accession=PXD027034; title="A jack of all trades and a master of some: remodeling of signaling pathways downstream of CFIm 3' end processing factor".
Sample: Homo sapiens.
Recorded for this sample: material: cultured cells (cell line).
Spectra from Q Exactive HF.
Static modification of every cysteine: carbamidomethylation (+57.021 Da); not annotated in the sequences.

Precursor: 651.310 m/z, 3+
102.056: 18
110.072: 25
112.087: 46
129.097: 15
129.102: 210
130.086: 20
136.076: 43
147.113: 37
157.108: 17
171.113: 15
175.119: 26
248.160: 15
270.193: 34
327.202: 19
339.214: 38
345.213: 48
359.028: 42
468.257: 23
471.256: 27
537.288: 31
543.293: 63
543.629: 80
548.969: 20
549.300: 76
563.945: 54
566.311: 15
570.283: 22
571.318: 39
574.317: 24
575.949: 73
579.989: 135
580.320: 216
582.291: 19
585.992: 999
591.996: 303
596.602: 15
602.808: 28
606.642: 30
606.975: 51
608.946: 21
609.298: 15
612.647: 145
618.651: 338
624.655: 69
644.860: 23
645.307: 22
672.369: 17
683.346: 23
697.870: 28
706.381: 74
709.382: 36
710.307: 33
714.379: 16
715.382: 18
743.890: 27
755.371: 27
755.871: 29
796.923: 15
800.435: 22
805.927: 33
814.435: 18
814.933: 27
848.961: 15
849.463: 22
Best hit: RLS[+79.9663]ESQLSFRRS[+79.9663]PTK (0.75); alternatively RLS[+79.9663]ESQLS[+79.9663]FRRSPTK (0.20)
Protein match: RNA-binding protein 14 (RBM14, Q96PK6); Species: Homo sapiens
Peak identities, assuming the first: 102.06 = imm(E), 112.09 = imm(R-17), 129.10 = y1-18, 130.09 = y1-17, 147.11 = y1, 248.16 = y2, 270.19 = b2, 327.20 = y3-18, 339.21 = b3-98, 345.21 = y3, 468.26 = b4-98, 618.65 = precursor-98^3, 644.86 = y11-98^2, 645.31 = precursor-18^3, 683.35 = b6-98, 709.38 = y12-98^2, 755.37 = b12-98^2, 755.87 = b12-98^2 13C